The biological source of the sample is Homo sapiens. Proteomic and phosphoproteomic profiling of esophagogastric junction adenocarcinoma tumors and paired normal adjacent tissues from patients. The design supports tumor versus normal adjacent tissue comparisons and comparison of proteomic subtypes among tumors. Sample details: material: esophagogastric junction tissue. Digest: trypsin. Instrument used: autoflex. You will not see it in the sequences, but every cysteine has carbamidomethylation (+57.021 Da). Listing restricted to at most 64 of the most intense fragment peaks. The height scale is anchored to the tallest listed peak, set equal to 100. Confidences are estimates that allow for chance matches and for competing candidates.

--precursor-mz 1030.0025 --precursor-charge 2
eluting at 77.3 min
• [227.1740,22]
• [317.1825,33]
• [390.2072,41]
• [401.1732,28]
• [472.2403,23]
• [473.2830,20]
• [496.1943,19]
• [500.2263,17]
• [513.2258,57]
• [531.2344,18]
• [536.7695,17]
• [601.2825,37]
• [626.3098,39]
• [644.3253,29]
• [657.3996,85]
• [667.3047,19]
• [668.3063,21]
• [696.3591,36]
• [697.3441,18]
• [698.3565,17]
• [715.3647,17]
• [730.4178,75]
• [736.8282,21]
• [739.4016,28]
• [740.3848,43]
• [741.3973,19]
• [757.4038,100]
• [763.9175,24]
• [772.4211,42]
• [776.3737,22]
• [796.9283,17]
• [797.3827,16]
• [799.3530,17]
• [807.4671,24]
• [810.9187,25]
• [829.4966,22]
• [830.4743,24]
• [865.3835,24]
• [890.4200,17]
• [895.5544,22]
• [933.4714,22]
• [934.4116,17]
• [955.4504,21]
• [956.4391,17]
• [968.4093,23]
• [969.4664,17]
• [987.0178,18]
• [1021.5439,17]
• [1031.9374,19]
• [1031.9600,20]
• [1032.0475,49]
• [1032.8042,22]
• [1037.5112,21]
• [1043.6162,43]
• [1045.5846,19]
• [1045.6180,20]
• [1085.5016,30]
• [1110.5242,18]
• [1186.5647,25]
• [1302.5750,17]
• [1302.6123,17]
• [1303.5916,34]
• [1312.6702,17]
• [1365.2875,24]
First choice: DSNTILLPSNPGDVTSMVAQ (60%); else none of these (40%)
Peaks accounted for:
* 757.4038 = b7
* 513.2258 = b5-H2O
* 740.3848 = b7-NH3
* 626.3098 = b6-H2O
* 317.1825 = y3
* 644.3253 = b6
* 739.4016 = b7-H2O
* 1037.5112 = b10-H2O
* 531.2344 = b5
* 1302.6123 = y13